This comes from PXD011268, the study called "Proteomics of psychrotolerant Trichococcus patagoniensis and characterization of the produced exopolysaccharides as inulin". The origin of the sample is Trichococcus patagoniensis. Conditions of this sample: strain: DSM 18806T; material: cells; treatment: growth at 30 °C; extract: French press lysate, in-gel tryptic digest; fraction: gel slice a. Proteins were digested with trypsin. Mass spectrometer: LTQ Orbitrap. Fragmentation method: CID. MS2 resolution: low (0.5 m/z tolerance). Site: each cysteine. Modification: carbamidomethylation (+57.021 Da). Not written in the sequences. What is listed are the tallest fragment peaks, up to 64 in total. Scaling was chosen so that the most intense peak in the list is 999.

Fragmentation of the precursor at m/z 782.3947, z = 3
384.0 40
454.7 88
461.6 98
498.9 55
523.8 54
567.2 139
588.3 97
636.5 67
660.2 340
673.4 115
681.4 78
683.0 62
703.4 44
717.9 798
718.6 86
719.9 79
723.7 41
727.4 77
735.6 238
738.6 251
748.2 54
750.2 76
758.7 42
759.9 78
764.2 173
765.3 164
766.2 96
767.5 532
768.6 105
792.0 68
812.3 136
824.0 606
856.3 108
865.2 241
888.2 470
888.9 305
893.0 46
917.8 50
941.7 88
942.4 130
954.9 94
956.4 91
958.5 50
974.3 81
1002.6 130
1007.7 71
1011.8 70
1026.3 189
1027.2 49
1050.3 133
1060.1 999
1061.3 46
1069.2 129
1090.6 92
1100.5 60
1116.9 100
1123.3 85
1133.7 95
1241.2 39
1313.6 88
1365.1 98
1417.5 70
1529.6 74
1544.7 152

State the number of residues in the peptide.
Its length is 19 residues.

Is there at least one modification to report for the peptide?
Yes (oxidation on M17).

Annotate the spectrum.
567.2: y9++
660.2: y10++
681.4: b6-H2O
717.9: y11++
719.9: b12++
767.5: y12++
812.3: b7
824.0: y13++
888.2: y14++
1002.6: y16++
1026.3: b9
1027.2: b9 13C
1060.1: y17++
1116.9: y18++
1133.7: y9

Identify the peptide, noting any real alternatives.
LLDDLELVDWPESIKEM(ox)QR
Chance of being right: 99%

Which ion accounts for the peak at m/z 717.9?
m/z 717.9 = y11++; the last 11 residues (DWPESIKEMQR), charge 2+.

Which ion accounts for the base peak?
The signal at m/z 1060.1 is annotated y17++: the last 17 residues (DDLELVDWPESIKEMQR), charge 2+.